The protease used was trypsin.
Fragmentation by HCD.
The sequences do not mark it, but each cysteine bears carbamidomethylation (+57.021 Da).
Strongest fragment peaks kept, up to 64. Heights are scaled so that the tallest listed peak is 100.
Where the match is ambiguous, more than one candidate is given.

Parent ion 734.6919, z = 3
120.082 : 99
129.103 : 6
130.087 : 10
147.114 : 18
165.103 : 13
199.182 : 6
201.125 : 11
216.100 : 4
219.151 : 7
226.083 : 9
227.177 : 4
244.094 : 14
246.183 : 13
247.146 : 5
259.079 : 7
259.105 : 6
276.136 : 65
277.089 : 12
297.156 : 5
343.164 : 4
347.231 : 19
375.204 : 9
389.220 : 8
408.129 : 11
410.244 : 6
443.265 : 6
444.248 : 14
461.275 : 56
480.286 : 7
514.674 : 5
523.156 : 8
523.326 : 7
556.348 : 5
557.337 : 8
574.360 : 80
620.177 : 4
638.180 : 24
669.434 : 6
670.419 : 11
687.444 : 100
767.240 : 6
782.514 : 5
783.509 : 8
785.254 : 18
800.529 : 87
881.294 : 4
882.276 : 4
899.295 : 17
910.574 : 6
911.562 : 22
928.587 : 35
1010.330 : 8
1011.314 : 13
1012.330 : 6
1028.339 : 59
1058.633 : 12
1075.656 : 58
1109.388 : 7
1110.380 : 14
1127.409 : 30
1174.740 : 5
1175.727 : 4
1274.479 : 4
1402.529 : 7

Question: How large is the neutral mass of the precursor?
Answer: M = (m/z − 1.00728) × 3 = 2201.054 Da.

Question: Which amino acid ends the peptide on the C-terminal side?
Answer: K (lysine).

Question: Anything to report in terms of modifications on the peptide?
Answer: Yes. On the peptide: oxidation on M1.

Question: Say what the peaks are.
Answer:
* 147.11 = y1
* 246.18 = y2
* 347.23 = y3
* 461.28 = y4
* 574.36 = y5
* 687.44 = y6
* 800.53 = y7
* 928.59 = y8
* 1075.66 = y9
* 277.09 = b2
* 408.13 = b3
* 523.16 = b4
* 638.18 = b5
* 785.25 = b6
* 899.30 = b7
* 1028.34 = b8
* 1127.41 = b9
* 1274.48 = b10
* 1402.53 = b11
* 129.10 = y1-H2O
* 130.09 = y1-NH3
* 443.27 = y4-H2O
* 444.25 = y4-NH3
* 556.35 = y5-H2O
* 557.34 = y5-NH3
* 669.43 = y6-H2O
* 670.42 = y6-NH3
* 782.51 = y7-H2O
* 783.51 = y7-NH3
* 910.57 = y8-H2O
* 911.56 = y8-NH3
* 1058.63 = y9-NH3
* 259.08 = b2-H2O
* 620.18 = b5-H2O
* 767.24 = b6-H2O
* 881.29 = b7-H2O
* 882.28 = b7-NH3
* 1010.33 = b8-H2O
* 1011.31 = b8-NH3
* 1110.38 = b9-NH3
* 199.18 = int. IL-CO
* 201.13 = int. TV
* 216.10 = int. NT
* 219.15 = int. VF-CO
* 226.08 = int. NE-H2O
* 227.18 = int. IL
* 244.09 = int. NE
* 247.15 = int. VF
* 276.14 = int. FQ
* 343.16 = int. NEV
* 375.20 = int. VFQ
* 389.22 = int. FQI
* 120.08 = Imm-F

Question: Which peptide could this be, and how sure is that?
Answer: M[Oxidation]EMDDFNEVFQILLNTVK, probability 0.98

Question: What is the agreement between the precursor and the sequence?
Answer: The theoretical m/z is 734.6868, which gives an error of +7.0 ppm.